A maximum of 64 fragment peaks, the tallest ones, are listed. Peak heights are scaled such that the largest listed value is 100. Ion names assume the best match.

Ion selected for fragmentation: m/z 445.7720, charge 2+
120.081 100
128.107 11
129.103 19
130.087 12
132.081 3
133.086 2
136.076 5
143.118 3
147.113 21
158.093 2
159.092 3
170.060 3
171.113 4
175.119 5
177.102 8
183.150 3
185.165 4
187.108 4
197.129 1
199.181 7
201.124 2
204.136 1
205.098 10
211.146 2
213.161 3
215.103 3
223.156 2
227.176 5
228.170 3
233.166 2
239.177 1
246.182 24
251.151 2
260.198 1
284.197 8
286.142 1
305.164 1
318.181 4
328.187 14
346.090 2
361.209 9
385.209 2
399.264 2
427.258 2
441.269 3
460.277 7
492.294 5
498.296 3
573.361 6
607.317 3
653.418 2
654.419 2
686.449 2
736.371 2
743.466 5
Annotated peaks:
F immonium 120.081
y2 246.182
y1 147.113
y1-H2O 129.103
int. LVD 328.187
y1-NH3 130.087
b2 205.098
y3 361.209
int. GLL 284.197
a2 177.102
y4 460.277
int. LL-CO 199.181
y5 573.361
y7 743.466
int. LL 227.176
int. LV-CO 185.165
int. VD-CO 187.108
b3 318.181
int. GL 171.113
int. LV 213.161
int. GL-CO 143.118
y2-H2O 228.170
int. VD 215.103
int. LLVD 441.269
y6 686.449
int. LVDV 427.258
Likeliest peptide: FGLLVDVK
Chance of being right: 99%
PTMs: none; Precursor mass error: +2.4 ppm; Backbone bonds with an ion: 7 of 7; Measured neutral mass: 889.529 Da

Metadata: Sampled organism(s): Treponema denticola ATCC 35405. Protease for the digest: trypsin. Note that the data were acquired on Q Exactive with HCD fragmentation.